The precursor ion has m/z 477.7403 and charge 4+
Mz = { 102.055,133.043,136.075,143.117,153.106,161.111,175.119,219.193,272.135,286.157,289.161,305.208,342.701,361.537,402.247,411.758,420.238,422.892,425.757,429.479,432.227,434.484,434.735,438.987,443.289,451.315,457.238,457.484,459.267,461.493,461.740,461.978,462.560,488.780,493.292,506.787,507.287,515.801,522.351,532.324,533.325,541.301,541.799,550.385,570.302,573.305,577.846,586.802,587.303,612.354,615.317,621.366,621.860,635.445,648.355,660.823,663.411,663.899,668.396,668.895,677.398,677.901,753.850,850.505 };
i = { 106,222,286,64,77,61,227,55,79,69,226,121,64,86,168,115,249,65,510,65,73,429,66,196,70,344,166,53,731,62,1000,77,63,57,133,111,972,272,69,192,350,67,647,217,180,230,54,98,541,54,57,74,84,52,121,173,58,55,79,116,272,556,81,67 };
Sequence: [+304.2054]-ERFLYC[+57.0215]M[+15.9949]EGINR
Probability: 99%
Lower-ranked matches: none close
Modifications: an iTRAQ 8-plex tag on the N-terminus, carbamidomethylation on C6 and oxidation on M7
Elemental formula: C75[13C]7H130N23[15N]O24S2
Precursor error: -0.8 ppm
Cleavages seen: 8 of 11
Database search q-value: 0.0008
Protein's organism: Phaeodactylum tricornutum
Fragment assignments: 175.119 y1, 289.161 y2, 402.247 y3, 459.267 y4, 850.505 b4, 425.757 b4++, 507.287 b5++, 587.303 b6++, 660.823 b7++, 753.850 b9++, 272.135 y2-NH3, 570.302 y5-H2O, 461.740 precursor-CH4SO++++, 102.055 Imm-E, 133.043 Imm-C(cam), 136.075 Imm-Y

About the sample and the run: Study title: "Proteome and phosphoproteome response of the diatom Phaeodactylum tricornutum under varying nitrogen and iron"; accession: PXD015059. The sample analysed here came from Phaeodactylum tricornutum. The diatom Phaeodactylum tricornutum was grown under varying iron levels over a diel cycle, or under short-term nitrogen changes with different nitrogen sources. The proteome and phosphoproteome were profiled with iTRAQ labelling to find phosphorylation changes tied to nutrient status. Experimental condition: material: cells. Protease for the digest: trypsin. The measurements were made on LTQ Orbitrap Velos.